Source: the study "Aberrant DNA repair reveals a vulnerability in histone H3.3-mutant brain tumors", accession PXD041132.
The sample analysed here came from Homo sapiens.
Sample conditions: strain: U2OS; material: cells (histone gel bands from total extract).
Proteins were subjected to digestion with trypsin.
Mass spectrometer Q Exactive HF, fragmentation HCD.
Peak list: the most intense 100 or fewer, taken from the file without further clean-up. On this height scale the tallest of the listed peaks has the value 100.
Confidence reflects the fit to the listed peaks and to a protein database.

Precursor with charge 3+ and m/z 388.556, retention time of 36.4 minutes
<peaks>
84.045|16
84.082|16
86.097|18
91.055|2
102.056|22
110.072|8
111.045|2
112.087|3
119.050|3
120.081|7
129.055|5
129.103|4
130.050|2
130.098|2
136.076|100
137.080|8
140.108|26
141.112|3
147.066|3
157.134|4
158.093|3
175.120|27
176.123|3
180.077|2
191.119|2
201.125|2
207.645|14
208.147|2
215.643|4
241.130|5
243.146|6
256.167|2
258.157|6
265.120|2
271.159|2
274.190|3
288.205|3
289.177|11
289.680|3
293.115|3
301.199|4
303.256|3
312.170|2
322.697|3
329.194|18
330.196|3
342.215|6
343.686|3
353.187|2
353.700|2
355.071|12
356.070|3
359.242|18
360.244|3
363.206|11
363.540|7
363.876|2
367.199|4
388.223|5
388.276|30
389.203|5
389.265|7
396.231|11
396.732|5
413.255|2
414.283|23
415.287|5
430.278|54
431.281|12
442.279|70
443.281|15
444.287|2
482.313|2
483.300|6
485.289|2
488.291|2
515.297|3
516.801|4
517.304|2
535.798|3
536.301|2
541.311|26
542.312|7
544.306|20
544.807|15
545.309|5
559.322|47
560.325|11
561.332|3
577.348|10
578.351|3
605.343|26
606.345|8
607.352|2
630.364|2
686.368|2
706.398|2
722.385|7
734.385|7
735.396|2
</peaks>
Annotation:
- y1, 175.120
- y2, 359.242
- y3, 430.278
- y3 2+, 215.643
- y4, 559.322
- y5, 722.385
- b2, 258.157
- b3, 329.194
- b4, 442.279
- b5, 605.343
- b6, 734.385
- y1-NH3, 158.093
- y2-NH3, 342.215
- y3-NH3, 413.255
- y4-H2O, 541.311
- y4-H2O 2+, 271.159
- y5-NH3 2+, 353.187
- b2-NH3, 241.130
- b3-NH3, 312.170
- a3, 301.199
- a4, 414.283
- a5, 577.348
- internal AK(prop), 256.167
- internal YE-CO, 265.120
- internal YE, 293.115
- imm E-H2O, 84.045
- imm L/I, 86.097
- imm E, 102.056
- imm R-NH3, 112.087
- imm Y, 136.076
- imm Y isotope, 137.080
- y1 isotope, 176.123
- b3 isotope, 330.196
- y2 isotope, 360.244
- a4 isotope, 415.287
- y3 isotope, 431.281
- b4 isotope, 443.281
- b4 2nd isotope, 444.287
- y4-H2O isotope, 542.312
- y4 isotope, 560.325
- y4 2nd isotope, 561.332
- a5 isotope, 578.351
- b5 isotope, 606.345
- b5 2nd isotope, 607.352
What it could be:
#1 TRALYEAK(prop)R | 0.90
Mods: propionylation on K8
Share of listed intensity explained: 65%
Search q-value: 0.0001
From protein: Integrin alpha-3 (ITGA3, P26006)
Position in protein: 1024-1032
Observed mass: 1162.646 Da
Residues the ladder does not order: T1-R2